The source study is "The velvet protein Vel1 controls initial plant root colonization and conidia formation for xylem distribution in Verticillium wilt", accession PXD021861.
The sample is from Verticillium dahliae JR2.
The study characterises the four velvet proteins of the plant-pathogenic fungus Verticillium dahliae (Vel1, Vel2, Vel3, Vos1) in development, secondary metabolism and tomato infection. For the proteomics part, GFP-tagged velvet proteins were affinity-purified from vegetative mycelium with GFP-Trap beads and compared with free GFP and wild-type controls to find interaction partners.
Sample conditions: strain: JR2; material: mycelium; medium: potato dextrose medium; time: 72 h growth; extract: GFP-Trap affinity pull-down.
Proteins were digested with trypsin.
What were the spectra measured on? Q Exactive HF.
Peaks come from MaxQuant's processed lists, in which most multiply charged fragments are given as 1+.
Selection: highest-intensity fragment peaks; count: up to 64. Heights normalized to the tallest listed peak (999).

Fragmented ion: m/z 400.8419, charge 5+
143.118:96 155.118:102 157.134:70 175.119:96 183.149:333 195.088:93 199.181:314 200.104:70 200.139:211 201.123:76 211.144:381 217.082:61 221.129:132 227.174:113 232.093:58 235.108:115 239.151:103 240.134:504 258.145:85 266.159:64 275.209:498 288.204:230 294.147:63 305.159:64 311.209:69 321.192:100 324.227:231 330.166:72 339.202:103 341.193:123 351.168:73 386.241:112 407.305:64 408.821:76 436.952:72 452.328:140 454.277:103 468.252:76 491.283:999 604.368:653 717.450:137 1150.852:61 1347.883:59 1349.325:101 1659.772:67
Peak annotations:
y2: 275.209
y4: 491.283
y5: 604.368
y6: 717.450
b2: 200.104
y3-H2O: 386.241
PLI internal: 324.227
LSE internal: 330.166
Potential peptides:
1. AQKVEFEKPLILLSEKK | probable, 90%
Molecular formula: C93H158N22O26 | Calculated monoisotopic mass: 1999.1718 Da | Intensity explained: 37% | Bonds covered: 5 of 16 | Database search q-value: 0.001 | Observed mass: 1999.173 Da | Order taken from the database: A1-Q2, K3-I11, S14-E15